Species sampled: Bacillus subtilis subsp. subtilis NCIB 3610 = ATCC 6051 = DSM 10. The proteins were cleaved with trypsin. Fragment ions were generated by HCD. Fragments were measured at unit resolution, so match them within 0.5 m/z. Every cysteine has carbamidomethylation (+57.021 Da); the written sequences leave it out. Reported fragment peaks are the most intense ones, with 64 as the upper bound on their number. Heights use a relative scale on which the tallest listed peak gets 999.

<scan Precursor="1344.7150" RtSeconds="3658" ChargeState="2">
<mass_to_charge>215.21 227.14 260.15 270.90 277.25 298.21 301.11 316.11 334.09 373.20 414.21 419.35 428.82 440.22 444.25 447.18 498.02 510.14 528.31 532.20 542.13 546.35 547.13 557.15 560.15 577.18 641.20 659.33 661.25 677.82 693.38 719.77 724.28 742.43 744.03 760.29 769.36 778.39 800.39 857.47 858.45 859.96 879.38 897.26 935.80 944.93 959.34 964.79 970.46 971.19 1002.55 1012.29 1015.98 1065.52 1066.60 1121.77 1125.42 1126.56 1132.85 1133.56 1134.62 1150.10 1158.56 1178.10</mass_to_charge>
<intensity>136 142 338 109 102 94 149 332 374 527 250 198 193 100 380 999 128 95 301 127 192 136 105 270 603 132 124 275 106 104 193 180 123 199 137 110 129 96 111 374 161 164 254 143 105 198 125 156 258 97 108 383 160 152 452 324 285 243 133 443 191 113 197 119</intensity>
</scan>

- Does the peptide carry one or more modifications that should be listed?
  No, none to report.

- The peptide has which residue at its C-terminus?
  Residue: lysine (K).

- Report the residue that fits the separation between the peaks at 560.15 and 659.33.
  Observed 99.18, residue mass 99.07, matched to valine (V).

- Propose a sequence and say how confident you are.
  {"TTMILVTHDIDESVYLGNELAILK": "99%"}

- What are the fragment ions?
  260.15 y2, 316.11 b3-H2O, 334.09 b3, 373.20 y3, 444.25 y4, 447.18 b4, 532.20 a5, 542.13 b5-H2O, 560.15 b5, 641.20 b6-H2O, 659.33 b6, 742.43 b7-H2O, 760.29 b7, 800.39 y7, 857.47 y8, 858.45 y8 iso1, 879.38 b8-H2O, 970.46 y9, 1012.29 b9, 1066.60 b19++, 1121.77 y20++, 1125.42 b10, 1126.56 b10 iso1, 1133.56 y10, 1134.62 y10 iso1, 1178.10 y21++